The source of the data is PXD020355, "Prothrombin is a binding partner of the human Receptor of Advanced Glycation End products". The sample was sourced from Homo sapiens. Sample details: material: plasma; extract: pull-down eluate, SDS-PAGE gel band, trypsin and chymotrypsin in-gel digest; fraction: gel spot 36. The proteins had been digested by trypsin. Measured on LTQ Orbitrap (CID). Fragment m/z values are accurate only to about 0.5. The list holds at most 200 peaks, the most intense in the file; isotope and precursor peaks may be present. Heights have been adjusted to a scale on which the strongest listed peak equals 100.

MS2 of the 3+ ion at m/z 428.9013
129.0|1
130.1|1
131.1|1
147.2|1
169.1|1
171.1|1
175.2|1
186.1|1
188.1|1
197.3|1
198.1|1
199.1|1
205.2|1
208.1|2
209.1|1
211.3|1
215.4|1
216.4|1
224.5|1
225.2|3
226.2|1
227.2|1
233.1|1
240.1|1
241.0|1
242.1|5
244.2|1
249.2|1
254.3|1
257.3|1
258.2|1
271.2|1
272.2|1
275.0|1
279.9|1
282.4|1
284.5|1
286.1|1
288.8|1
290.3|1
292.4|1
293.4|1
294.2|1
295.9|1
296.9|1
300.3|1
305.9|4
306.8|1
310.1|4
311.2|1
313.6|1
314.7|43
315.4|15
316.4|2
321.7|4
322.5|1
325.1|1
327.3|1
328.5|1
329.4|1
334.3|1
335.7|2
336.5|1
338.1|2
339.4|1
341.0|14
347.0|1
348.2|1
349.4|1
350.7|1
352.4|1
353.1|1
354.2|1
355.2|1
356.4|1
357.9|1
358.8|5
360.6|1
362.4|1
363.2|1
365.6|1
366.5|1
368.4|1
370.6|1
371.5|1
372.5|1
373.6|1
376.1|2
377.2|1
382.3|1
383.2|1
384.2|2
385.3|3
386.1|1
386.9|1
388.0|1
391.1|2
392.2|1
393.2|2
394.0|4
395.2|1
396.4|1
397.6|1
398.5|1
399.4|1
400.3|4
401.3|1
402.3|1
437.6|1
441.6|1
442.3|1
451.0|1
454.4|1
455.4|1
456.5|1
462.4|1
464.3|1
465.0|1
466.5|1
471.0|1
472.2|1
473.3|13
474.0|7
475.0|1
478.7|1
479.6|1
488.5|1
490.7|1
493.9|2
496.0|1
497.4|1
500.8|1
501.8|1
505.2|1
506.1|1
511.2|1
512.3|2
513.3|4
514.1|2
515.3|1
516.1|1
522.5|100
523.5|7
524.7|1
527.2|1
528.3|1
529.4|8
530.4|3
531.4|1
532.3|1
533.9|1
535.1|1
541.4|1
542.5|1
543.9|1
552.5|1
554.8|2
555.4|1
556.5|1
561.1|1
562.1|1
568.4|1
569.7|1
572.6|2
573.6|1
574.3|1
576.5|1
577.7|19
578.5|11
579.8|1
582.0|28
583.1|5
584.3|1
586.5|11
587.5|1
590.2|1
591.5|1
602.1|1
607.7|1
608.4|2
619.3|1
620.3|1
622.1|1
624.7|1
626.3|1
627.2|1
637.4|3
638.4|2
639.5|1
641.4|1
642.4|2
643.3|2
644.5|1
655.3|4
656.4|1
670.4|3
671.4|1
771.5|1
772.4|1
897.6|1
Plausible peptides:
* LQGSQELPREK: near certain, 99%
Molecular formula: C54H93N17O19; Explained intensity: 33%; Bonds covered: 4 of 10; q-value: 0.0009; Measured neutral mass: 1283.682 Da
Fragment annotation: b_2-NH3 225.2 | b_2 242.1 | y_5++ 321.7 | y_9-H2O++ 513.3 | y_9++ 522.5 | y_4 529.4 | y_4 13C 530.4 | y_10-H2O++ or y_10-NH3++ 577.7 | y_10++ 586.5 | y_5 642.4